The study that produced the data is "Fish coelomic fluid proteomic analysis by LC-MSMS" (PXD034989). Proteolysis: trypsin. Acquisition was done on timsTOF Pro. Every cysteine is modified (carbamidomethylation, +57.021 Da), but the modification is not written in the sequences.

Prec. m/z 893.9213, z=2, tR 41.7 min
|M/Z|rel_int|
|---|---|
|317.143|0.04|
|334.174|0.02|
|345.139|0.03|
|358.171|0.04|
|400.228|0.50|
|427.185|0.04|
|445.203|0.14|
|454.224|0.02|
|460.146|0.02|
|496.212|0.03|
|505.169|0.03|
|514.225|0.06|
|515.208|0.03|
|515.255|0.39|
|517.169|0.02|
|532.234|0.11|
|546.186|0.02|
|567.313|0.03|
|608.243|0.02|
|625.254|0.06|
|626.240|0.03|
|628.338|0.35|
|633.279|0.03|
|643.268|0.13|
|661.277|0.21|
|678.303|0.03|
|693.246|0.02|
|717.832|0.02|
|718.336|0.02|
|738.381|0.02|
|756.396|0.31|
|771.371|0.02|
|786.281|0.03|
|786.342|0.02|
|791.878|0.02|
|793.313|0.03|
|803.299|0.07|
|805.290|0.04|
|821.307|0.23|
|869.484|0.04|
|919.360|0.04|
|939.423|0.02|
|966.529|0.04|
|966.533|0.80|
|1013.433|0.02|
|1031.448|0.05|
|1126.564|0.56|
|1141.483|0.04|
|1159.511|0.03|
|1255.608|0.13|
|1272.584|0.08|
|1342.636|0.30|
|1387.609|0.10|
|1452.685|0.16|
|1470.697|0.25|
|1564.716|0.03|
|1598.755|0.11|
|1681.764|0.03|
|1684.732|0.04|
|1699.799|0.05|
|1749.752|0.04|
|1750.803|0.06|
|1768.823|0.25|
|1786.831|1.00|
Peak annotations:
  400.23 y3+
  515.26 y4+
  628.34 y5+
  756.40 y6+
  869.48 y7+
  966.53 y8+
  1126.56 y9+
  1255.61 y10+
  1342.64 y11+
  1470.70 y12+
  771.37 y13++
  1598.76 y14+
  1699.80 y15+
  317.14 b4+
  445.20 b5+
  532.23 b6+
  661.28 b7+
  821.31 b8+
  1031.45 b10+
  1159.51 b11+
  1272.58 b12+
  1387.61 b13+
  738.38 y6-H2O+
  1452.69 y12-H2O+
  514.23 b6-H2O+
  515.21 b6-NH3+
  643.27 b7-H2O+
  803.30 b8-H2O+
  1013.43 b10-H2O+
  1141.48 b11-H2O+
  633.28 a7+
  793.31 a8+
  1786.83 prec+
  345.14 internal QSE
  358.17 internal TGAQ
  454.22 internal QLDP
  505.17 internal QSEC
  567.31 internal PLQLD
Best candidate: STGAQSECPLQLDPQR
Probability: 0.99
Elemental formula: C72H119N23O28S
Intensity explained: 86%
Bond coverage: 13 of 15
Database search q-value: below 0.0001
Order not shown by the fragments: P14-R16